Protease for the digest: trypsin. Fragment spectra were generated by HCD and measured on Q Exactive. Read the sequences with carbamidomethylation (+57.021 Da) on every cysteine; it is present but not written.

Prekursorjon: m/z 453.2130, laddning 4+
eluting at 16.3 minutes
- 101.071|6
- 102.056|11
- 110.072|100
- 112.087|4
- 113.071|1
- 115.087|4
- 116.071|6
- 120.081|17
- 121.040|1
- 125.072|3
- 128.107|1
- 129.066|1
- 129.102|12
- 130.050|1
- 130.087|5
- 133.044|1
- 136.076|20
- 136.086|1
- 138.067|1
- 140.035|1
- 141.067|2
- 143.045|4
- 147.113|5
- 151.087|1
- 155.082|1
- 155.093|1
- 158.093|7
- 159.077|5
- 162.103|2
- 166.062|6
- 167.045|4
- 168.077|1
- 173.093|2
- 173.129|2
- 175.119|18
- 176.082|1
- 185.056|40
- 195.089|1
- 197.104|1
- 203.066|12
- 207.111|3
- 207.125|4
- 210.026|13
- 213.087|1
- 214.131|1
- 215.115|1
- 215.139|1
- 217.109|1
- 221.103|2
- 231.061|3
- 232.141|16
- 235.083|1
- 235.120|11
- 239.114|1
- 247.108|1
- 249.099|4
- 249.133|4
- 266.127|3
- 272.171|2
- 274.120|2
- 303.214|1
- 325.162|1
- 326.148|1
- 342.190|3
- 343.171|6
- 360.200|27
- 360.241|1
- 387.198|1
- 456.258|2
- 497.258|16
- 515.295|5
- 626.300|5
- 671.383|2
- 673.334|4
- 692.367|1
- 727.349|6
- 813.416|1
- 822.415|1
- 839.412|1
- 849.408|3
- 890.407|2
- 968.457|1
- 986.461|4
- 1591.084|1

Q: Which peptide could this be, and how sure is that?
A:
  DDPHGRLEYTEHQGR (confidence 99%)

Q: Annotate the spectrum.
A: 101.071 (imm. Q) | 102.056 (imm. E) | 110.072 (imm. H) | 112.087 (imm. R-NH3) | 136.076 (imm. Y) | 158.093 (y1-NH3) | 175.119 (y1) | 195.089 (int(HG)) | 203.066 (a2) | 207.125 (int(PH-CO)) | 213.087 (int(DP)) | 214.131 (y2-H2O) | 215.115 (y2-NH3) | 231.061 (b2) | 232.141 (y2) | 235.120 (int(PH)) | 249.133 (y4++) | 266.127 (int(HQ)) | 342.190 (y3-H2O) | 343.171 (y3-NH3) | 360.200 (y3) | 456.258 (int(GRLE)) | 497.258 (y4) | 626.300 (y5) | 673.334 (y11++) | 727.349 (y6) | 890.407 (y7)

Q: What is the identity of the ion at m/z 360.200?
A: m/z 360.200 is labelled y3, which refers to the last 3 residues (QGR), charge 1+.